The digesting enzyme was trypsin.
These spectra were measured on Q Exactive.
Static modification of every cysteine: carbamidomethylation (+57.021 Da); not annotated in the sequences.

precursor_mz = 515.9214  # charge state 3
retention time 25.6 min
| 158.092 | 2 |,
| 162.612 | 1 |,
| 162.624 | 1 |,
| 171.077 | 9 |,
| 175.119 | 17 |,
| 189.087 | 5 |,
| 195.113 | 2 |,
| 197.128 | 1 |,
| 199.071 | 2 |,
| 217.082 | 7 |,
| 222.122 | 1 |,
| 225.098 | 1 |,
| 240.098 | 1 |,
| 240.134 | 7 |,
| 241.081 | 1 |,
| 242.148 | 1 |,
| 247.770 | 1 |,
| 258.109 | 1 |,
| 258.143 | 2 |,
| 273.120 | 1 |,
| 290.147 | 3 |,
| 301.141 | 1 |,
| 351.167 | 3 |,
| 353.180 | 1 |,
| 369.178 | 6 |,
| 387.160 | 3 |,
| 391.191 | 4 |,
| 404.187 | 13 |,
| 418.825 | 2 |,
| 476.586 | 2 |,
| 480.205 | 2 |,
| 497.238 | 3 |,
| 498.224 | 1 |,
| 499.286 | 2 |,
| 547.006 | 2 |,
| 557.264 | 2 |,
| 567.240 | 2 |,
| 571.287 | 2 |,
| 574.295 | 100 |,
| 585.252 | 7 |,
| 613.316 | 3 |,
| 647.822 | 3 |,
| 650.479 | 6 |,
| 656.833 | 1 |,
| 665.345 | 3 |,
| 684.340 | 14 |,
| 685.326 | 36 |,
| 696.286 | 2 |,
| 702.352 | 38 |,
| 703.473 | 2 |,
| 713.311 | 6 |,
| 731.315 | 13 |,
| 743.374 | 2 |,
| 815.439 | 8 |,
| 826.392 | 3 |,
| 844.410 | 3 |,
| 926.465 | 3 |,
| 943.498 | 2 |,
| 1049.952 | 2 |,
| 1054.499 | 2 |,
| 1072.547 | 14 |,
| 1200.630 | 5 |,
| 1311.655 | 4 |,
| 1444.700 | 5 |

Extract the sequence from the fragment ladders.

Precursor neutral mass is 1544.742 Da (m/z 515.9214, charge state 3+).

y ions, from the C-terminus, starting at water plus a proton (19.018):
y1 175.119: +156.101 = R
y2 290.147: +115.028 = D
y3 404.187: +114.040 = N
y5 574.295: +170.108 = tentatively A + V, or G + L/I, order unknown
y6 702.352: +128.057 = Q
y7 815.439: +113.087 = L/I
y8 943.498: +128.059 = Q
y9 1072.547: +129.049 = E
y10 1200.630: +128.083 = K
y12 1444.700: +244.070 = tentatively D + E, or M(+15.99) + P, order unknown
From the end of the y ladder to the whole peptide (MH+): 101.05 = T

b ladder from the N-terminus, baseline proton = 1.007:
b2 217.082: +216.075 = tentatively D + T, or E + S, order unknown
b(n) 731.315: +514.233 = a stretch of undetermined residues
b(n) 844.410: +113.095 = L/I

The complement of y 1444.700 lies 115.03 from b 217.082: a mass that would fit D
The complement of y 1200.630 lies 129.04 from b 217.082: E

Putting the steps together: T[115.03 Da]EKEQLQ[170.108 Da]NDR. This is not a full sequence. Leu and Ile weigh the same, so both are written L.

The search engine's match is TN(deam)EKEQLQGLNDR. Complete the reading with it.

Gap 115.03 -> N(deam) (115.027)
Gap 170.108 -> GL (170.106)
The whole peptide comes to 1544.743 Da, against 1544.742 measured.

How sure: 98%
What each peak is: y1 (175.119); y2 (290.147); y3 (404.187); y5 (574.295); y6 (702.352); y7 (815.439); y8 (943.498); y9 (1072.547); y10 (1200.630); y11(2+) (665.345); y12 (1444.700); b2 (217.082); b6 (731.315); b7 (844.410); y1-NH3 (158.092); y2-NH3 (273.120); y3-NH3 (387.160); y5-NH3 (557.264); y6-H2O (684.340); y6-NH3 (685.326); y8-NH3 (926.465); y11-H2O (1311.655); y11-NH3(2+) (656.833); b2-H2O (199.071); b5-H2O (585.252); b6-H2O (713.311); b7-H2O (826.392); a2 (189.087); internal EQ-H2O (240.098); internal EK-H2O (240.134); internal QL (242.148); internal EQ (258.109); internal EK (258.143); internal KEQL (499.286)